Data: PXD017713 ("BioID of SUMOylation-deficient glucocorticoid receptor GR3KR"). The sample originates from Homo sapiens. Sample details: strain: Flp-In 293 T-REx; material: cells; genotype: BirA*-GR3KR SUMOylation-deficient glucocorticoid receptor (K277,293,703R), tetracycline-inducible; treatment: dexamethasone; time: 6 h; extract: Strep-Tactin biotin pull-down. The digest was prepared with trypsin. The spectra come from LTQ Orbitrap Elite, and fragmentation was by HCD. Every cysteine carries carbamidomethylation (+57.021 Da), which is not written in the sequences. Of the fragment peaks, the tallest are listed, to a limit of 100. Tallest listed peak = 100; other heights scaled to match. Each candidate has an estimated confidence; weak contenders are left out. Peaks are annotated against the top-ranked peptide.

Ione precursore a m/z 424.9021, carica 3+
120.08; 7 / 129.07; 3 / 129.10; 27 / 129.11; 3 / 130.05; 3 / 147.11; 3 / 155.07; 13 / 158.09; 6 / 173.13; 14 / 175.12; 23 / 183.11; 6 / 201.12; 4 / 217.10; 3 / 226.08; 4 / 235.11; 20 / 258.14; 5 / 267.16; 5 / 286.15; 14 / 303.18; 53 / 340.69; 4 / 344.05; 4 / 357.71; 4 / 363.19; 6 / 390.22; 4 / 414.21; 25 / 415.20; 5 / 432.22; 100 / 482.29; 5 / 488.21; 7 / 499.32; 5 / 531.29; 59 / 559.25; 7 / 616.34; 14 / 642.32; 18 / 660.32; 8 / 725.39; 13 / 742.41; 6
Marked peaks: 432.22 y3, 531.29 y4, 303.18 y2, 129.10 b2^2, 414.21 y3-H2O, 175.12 y1, 642.32 y5-H2O, 286.15 y2-NH3, 725.39 b6-NH3, 660.32 y5, 363.19 b6-NH3^2, 158.09 y1-NH3, 742.41 b6, 499.32 b4, 482.29 b4-NH3, 415.20 y3-NH3
Ranking: {"KKLENEVEQR": "99%"}
Modified residues: none
Elemental formula: C53H93N17O19
Calculated mass: 1271.6834 Da
Intensity explained: 73%
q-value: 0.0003
Protein match: Nucleoprotein TPR (TPR, P12270)
Protein positions: 853-862